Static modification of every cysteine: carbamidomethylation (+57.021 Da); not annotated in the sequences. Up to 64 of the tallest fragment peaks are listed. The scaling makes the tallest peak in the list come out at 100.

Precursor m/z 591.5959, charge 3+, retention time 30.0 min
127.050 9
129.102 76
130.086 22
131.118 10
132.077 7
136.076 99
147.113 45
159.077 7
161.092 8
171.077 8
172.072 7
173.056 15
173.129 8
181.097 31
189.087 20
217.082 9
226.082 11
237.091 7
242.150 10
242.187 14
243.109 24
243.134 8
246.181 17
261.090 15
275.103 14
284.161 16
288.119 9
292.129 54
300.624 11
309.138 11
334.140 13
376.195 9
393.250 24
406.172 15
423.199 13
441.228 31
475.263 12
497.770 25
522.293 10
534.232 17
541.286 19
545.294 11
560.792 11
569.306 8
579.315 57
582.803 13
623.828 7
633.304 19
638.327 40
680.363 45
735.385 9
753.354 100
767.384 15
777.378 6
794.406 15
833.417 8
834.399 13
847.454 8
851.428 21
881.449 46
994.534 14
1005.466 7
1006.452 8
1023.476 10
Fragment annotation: 147.113 -> y1 +K, 246.181 -> y2 +V, 393.250 -> y3 +F, 522.293 -> y4 +E, 579.315 -> y5 +G, 680.363 -> y6 +T, 794.406 -> y7 +N, 851.428 -> y8 +G, 1023.476 -> y10 +GD, 292.129 -> b2 +YQ, 406.172 -> b3 +N, 534.232 -> b4 +Q, 129.102 -> y1-H2O, 130.086 -> y1-NH3, 777.378 -> y7-NH3, 833.417 -> y8-H2O, 834.399 -> y8-NH3, 1005.466 -> y10-H2O, 1006.452 -> y10-NH3, 275.103 -> b2-NH3, 288.119 -> internal TGE, 334.140 -> internal GEF, 136.076 -> immonium Y
Best candidate: YQNQTDGDGNTGEFVK [confident, 99%]
Molecular formula: C74H109N21O30 | Theoretical neutral mass: 1771.7649 Da | Precursor mass error: +0.5 ppm | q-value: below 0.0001 | Species: Sulfurospirillum multivorans

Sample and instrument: The study's record names Sulfurospirillum multivorans and Sulfurospirillum cavolei NBRC 109482. Cells lysed by bead mill; crude extract run briefly into SDS gel, band excised, reduced, alkylated, trypsin digested, ZipTip desalted; nano-LC C18 90 min gradient, Orbitrap Fusion DDA with HCD. Sample conditions: material: cells; extract: crude extract, short SDS gel cleanup. The peptides result from digestion with trypsin. Setup: Orbitrap Fusion, HCD.